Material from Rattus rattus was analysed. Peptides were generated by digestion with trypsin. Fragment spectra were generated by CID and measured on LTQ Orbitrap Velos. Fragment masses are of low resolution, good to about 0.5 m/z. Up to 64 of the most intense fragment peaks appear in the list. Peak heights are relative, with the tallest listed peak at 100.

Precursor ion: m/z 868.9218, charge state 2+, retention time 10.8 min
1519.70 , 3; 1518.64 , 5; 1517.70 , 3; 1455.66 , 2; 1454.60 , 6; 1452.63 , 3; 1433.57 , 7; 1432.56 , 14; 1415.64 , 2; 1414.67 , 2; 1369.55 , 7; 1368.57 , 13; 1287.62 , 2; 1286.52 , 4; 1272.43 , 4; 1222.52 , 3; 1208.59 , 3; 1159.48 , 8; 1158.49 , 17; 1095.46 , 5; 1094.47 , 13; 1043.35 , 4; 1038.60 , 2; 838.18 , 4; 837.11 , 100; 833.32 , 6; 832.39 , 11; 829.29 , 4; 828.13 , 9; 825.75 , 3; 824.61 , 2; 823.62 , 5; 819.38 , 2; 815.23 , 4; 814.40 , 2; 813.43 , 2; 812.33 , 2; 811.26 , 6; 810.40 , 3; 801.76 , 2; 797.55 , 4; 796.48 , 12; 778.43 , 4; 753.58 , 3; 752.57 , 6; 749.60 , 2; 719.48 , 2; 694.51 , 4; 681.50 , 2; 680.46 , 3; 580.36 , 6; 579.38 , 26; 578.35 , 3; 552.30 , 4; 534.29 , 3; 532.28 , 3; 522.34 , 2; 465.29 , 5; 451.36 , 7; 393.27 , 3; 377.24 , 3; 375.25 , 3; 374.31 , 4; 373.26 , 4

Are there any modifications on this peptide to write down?
Yes (an iTRAQ 8-plex tag on the N-terminus, carbamidomethylation on C1, oxidation on M3 and an iTRAQ 8-plex tag on K10).

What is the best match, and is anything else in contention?
(+304.21)-C(+57.02)SM(+15.99)NTEDGAK(+304.21) (very high, 99%)

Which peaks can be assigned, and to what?
y1+ (451.36), b1+ (465.29), y2+ (522.34), b2-H2O+ (534.29), b2+ (552.30), y3+ (579.38), y3+ iso1 (580.36), y4+ (694.51), b4-NH3+ (796.48), b4-NH3+ iso1 (797.55), y7+ (1038.60), b6+ (1043.35), b7+ (1158.49), b7+ iso1 (1159.48), b9+ (1286.52), b9+ iso1 (1287.62)

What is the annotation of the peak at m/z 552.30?
m/z 552.30 is due to b2+, that is, the first 2 residues (CS), charge 1+.

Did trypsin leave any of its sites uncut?
No missed cleavages.